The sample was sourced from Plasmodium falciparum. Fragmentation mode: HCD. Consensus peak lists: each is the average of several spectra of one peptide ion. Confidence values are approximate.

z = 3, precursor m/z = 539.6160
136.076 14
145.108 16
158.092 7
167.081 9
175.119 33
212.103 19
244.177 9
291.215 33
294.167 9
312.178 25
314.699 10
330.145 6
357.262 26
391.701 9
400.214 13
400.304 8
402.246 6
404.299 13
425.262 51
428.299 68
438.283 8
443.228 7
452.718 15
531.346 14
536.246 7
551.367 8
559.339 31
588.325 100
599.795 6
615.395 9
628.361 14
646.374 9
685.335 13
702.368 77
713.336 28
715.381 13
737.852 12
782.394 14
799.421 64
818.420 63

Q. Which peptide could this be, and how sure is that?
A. (itraq4)-VLAMSGDPNYLHR
Certainty: confident, 99%
Alternatives: none close

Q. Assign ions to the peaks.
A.
y4: 588.325
y5: 702.368
b3: 428.299
y6: 799.421
b7: 818.420
y3: 425.262
y1: 175.119
b4: 559.339
b2: 357.262
y2: 312.178
PN internal: 212.103
tag ion: 145.108
b5-H2O: 628.361
immonium Y: 136.076
a4: 531.346
y6-NH3: 782.394
y5-NH3: 685.335
y6 2+: 400.214
b1: 244.177
b5: 646.374
y2-H2O: 294.167
y6-NH3 2+: 391.701
a3: 400.304
y1-NH3: 158.092

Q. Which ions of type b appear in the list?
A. b1, b2, b3, b4, b5 and b7.

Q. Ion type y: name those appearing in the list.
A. y1, y2, y3, y4, y5 and y6.

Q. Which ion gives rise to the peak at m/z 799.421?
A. The ion y6 accounts for m/z 799.421: the last 6 residues (PNYLHR), charge 1+.